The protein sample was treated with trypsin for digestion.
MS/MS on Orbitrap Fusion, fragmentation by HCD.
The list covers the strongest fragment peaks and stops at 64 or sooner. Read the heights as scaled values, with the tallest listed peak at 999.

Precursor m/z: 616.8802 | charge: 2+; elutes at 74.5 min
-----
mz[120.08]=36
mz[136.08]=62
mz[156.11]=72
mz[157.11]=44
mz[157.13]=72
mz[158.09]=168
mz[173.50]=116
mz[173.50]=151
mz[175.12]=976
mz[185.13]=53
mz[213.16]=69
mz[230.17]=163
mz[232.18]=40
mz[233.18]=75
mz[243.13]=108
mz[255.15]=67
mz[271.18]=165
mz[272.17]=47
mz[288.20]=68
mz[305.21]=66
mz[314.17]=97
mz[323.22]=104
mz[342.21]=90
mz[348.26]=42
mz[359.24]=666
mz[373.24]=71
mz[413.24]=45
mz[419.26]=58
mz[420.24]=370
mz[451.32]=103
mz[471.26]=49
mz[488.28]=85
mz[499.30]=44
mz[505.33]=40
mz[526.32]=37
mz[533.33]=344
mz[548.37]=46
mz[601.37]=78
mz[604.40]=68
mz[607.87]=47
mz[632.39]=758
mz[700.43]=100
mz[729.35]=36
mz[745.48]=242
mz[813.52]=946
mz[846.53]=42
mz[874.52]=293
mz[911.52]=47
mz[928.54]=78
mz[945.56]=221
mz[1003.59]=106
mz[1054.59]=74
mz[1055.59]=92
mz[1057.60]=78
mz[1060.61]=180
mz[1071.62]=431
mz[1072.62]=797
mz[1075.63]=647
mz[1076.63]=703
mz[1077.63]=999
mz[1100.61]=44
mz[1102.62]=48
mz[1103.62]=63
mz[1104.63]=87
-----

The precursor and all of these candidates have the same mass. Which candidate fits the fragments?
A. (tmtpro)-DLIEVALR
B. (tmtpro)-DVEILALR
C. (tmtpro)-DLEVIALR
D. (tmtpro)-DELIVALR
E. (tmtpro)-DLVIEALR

Selected: E, (tmtpro)-DLVIEALR. b and y ions matched: 9 for A, 7 for B, 9 for C, 7 for D and 13 for E.

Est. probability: 99%
Peak assignments: 175.12 [y1]; 288.20 [y2]; 359.24 [y3]; 488.28 [y4]; 601.37 [y5]; 700.43 [y6]; 813.52 [y7]; 420.24 [b1]; 533.33 [b2]; 632.39 [b3]; 745.48 [b4]; 874.52 [b5]; 945.56 [b6]; 157.11 [y1-H2O]; 158.09 [y1-NH3]; 271.18 [y2-NH3]; 342.21 [y3-NH3]; 471.26 [y4-NH3]; 505.33 [a2]; 604.40 [a3]; 846.53 [a5]; 607.87 [prec-H2O++]; 157.13 [int. AL-CO]; 185.13 [int. AL]; 213.16 [int. LV]; 243.13 [int. IE]; 314.17 [int. IEA]; 413.24 [int. VIEA]; 305.21 [intact tag]